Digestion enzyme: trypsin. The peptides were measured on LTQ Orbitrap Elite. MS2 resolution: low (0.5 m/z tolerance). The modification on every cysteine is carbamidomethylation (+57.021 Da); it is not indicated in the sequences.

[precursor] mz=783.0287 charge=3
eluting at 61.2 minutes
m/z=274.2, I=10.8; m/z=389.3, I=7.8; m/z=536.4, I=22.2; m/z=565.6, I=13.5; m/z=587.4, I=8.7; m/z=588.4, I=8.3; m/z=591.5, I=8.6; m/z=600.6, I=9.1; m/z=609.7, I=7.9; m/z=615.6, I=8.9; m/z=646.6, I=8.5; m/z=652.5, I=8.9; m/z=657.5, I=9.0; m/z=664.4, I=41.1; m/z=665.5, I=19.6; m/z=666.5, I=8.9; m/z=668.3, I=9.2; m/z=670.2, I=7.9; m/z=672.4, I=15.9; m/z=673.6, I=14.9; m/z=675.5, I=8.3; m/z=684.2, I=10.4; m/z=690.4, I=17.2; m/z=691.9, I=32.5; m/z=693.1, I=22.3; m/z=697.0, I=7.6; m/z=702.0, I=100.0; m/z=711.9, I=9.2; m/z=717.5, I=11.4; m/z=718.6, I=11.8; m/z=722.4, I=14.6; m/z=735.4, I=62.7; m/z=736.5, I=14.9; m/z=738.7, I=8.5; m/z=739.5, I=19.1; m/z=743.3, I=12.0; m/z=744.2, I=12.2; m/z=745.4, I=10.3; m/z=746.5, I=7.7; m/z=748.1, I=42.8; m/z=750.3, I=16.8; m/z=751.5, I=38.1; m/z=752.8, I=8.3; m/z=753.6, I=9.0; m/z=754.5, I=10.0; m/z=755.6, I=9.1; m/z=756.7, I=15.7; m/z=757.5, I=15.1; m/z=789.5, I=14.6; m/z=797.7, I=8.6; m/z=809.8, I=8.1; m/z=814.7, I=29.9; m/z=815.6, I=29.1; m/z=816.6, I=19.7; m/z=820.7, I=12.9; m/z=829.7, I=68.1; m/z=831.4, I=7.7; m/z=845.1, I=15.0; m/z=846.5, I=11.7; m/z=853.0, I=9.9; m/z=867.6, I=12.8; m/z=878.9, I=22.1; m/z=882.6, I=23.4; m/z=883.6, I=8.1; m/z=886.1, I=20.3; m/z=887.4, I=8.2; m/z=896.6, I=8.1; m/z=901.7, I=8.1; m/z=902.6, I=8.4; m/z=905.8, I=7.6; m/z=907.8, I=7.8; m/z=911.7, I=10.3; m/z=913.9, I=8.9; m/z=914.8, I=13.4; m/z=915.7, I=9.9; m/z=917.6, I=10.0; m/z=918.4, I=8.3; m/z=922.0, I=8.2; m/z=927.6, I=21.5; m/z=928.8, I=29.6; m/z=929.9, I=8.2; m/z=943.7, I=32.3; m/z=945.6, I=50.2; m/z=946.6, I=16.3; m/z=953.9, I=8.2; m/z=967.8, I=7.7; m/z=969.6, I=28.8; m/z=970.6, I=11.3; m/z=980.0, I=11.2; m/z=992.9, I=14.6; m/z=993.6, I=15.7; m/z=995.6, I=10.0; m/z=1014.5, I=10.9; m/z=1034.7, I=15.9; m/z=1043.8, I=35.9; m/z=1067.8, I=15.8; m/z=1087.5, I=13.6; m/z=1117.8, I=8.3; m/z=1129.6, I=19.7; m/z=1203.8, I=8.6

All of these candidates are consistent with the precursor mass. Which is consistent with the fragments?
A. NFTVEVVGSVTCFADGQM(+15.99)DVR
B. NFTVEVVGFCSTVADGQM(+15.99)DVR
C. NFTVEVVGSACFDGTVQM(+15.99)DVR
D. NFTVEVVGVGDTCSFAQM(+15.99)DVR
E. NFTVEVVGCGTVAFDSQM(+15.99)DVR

D

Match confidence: 99%
Ion assignments:
  274.2 y2
  389.3 y3
  536.4 y4
  609.7 b12++
  664.4 y5
  665.5 y5 iso1
  672.4 b6-H2O
  702.0 y12++
  735.4 y6
  736.5 y6 iso1
  751.5 y13++
  789.5 b7
  829.7 y15++
  846.5 b8
  878.9 y16++
  882.6 y7
  883.6 y7 iso1
  943.7 y17++
  945.6 b9
  946.6 b9 iso1
  969.6 y8
  970.6 y8 iso1
  980.0 b18++
  1043.8 y19++
  1129.6 y9